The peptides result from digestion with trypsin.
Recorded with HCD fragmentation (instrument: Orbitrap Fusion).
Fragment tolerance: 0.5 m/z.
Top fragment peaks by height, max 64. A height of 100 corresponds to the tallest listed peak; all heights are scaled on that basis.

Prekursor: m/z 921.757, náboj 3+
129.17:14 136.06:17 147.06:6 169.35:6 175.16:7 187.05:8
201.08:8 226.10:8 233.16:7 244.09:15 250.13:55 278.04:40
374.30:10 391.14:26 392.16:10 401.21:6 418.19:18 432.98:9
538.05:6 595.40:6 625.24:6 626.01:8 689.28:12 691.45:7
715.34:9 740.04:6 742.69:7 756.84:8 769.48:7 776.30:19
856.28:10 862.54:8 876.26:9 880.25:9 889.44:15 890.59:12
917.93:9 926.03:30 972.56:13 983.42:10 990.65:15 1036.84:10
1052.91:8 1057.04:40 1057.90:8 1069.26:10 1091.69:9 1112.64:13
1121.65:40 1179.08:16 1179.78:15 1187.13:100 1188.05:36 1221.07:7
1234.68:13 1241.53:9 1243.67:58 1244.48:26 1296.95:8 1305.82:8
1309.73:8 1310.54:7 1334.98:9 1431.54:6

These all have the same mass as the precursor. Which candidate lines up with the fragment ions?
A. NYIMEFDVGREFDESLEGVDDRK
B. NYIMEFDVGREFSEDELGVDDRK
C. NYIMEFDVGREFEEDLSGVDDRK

Candidate C: NYIMEFDVGREFEEDLSGVDDRK. The number of matched b and y ions is 14 for A, 14 for B and 17 for C.

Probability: 99%
Identified fragments: y1 +K (147.06); y3 +DR (418.19); y6 +GVD (689.28); y7 +S (776.30); y8 +L (889.44); y15++ (876.26); y16++ +V (926.03); y17++ +D (983.42); y18++ +F (1057.04); y19++ +E (1121.65); y20++ +M (1187.13); y21++ +I (1243.67); b2 +NY (278.04); b3 +I (391.14); b9 (1069.26); b14++ (880.25); y3-NH3 (401.21); y19-H2O++ (1112.64); y21-H2O++ (1234.68); a2 (250.13); imm(Y) (136.06)